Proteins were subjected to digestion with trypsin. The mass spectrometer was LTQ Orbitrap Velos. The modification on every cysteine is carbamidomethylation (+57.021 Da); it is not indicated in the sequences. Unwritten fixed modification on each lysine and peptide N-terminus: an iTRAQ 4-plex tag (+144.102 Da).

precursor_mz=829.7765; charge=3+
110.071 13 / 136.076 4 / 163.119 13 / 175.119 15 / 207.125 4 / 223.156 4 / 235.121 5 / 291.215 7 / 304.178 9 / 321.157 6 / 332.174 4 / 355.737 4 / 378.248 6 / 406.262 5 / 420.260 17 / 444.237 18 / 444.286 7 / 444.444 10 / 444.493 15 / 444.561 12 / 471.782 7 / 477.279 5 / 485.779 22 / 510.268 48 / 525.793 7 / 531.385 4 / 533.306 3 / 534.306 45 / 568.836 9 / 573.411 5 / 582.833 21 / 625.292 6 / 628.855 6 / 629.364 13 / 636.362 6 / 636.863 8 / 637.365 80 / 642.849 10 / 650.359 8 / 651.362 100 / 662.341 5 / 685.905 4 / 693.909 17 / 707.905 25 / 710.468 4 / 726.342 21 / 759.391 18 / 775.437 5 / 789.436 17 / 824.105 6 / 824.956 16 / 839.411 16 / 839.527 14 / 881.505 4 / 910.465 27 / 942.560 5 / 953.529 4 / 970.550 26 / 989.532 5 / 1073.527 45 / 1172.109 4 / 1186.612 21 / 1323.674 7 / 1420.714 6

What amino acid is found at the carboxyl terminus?
R, that is, arginine.

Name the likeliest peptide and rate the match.
KRHEMPPHIYAITDTAYR (confidence 0.99)

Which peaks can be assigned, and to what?
imm(H) at 110.071, imm(Y) at 136.076, y1 at 175.119, internal-PH-CO at 207.125, internal-PH at 235.121, y2-NH3 at 321.157, internal-PPH at 332.174, b3 2+ at 355.737, b4 2+ at 420.260, b5 2+ at 485.779, y4 at 510.268, b6-NH3 2+ at 525.793, b6 2+ at 534.306, b2 at 573.411, b7 2+ at 582.833, y5 at 625.292, b8-NH3 2+ at 642.849, b8 2+ at 651.362, y11 2+ at 662.341, b9 2+ at 707.905, b3 at 710.468, y6 at 726.342, y13 2+ at 759.391, b10 2+ at 789.436, precursor-NH3 3+ at 824.105, b11 2+ at 824.956, b12 2+ at 881.505, y8 at 910.465, a5 at 942.560, b5-NH3 at 953.529, b5 at 970.550, b14 2+ at 989.532, y9 at 1073.527, y10 at 1186.612, y11 at 1323.674, y12 at 1420.714